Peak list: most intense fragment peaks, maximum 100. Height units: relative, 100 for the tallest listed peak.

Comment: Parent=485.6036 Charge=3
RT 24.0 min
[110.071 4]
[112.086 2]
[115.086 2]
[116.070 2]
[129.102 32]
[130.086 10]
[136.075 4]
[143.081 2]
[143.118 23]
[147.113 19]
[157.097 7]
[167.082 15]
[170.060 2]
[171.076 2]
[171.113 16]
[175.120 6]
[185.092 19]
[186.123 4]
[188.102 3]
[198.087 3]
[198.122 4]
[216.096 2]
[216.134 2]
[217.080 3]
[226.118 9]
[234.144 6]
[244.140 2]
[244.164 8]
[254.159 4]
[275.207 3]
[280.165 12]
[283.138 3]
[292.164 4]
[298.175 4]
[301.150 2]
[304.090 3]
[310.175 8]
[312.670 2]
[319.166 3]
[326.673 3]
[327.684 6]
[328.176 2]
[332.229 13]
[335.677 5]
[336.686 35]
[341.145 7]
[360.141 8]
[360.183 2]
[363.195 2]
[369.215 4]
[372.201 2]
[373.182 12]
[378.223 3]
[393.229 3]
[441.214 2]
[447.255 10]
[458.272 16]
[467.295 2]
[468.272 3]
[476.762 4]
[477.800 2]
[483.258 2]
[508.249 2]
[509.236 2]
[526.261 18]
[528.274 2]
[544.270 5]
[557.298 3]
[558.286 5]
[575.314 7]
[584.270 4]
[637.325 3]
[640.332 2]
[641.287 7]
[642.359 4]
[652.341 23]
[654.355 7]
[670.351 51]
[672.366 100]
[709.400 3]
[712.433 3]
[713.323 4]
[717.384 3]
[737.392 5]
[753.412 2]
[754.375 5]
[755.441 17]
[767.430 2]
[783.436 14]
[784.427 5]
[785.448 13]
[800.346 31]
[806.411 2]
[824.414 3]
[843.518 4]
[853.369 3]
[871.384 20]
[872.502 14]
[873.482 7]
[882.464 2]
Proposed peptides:
* SRELPSLPQDGKK [secure, 99%]
Modified residues: none | Molecular formula: C62H107N19O21 | Precursor mass error: +0.1 ppm | Intensity explained: 62% | Cleavages seen: 10 of 12 | Precursor neutral mass: 1453.789 Da
Fragment annotation: 147.113 [y1] | 275.207 [y2] | 332.229 [y3] | 447.255 [y4] | 575.314 [y5] | 672.366 [y6] | 336.686 [y6++] | 785.448 [y7] | 393.229 [y7++] | 244.140 [b2] | 373.182 [b3] | 292.164 [b5++] | 670.351 [b6] | 335.677 [b6++] | 783.436 [b7] | 129.102 [y1-H2O] | 130.086 [y1-NH3] | 557.298 [y5-H2O] | 558.286 [y5-NH3] | 654.355 [y6-H2O] | 327.684 [y6-H2O++] | 328.176 [y6-NH3++] | 476.762 [y9-NH3++] | 652.341 [b6-H2O] | 326.673 [b6-H2O++] | 642.359 [a6] | 755.441 [a7] | 157.097 [int(PS-CO)] | 167.082 [int(PS-H2O)] | 185.092 [int(PS)] | 186.123 [int(GK)] | 198.122 [int(PQ-CO)] | 226.118 [int(PQ)] | 280.165 [int(LPS-H2O)] | 298.175 [int(LPS)] | 301.150 [int(DGK)] | 341.145 [int(PQD)] | 526.261 [int(PQDGK)] | 112.086 [imm. R-NH3]

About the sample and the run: Organism of origin: Maribacter sp. MAR_2009_72. Conditions of this sample: strain: MAR_2009_72 (DSM 29384); material: cells; medium: HaHa_100V with 0.3 g/L casamino acids; treatment: galactose; dose: 2 g/L; time: harvest at OD600 0.25. The peptides come from proteins digested with trypsin. Acquired on Q Exactive HF with HCD.